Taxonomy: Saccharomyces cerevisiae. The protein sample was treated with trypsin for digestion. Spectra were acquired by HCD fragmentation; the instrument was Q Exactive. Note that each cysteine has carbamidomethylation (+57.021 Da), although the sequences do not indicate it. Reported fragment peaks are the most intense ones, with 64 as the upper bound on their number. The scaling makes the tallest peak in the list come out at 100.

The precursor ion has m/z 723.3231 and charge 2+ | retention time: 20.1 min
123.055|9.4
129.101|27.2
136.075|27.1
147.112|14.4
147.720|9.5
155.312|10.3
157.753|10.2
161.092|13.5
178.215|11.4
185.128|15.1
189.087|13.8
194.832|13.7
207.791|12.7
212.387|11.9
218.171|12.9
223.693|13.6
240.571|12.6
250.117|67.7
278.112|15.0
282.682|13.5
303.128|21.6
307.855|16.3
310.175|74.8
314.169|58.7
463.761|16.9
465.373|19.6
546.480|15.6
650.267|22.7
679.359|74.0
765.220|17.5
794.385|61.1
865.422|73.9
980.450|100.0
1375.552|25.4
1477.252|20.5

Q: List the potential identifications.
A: TSNYDAN(+0.98)GSSSTIK
P(correct): 99%

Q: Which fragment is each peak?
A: 129.101 is y1-H2O, 136.075 is imm Y, 147.112 is y1, 161.092 is a2, 189.087 is b2, 250.117 is internal-NY-CO, 278.112 is internal-NY, 303.128 is b3, 679.359 is y7, 794.385 is y8, 865.422 is y9, 980.450 is y10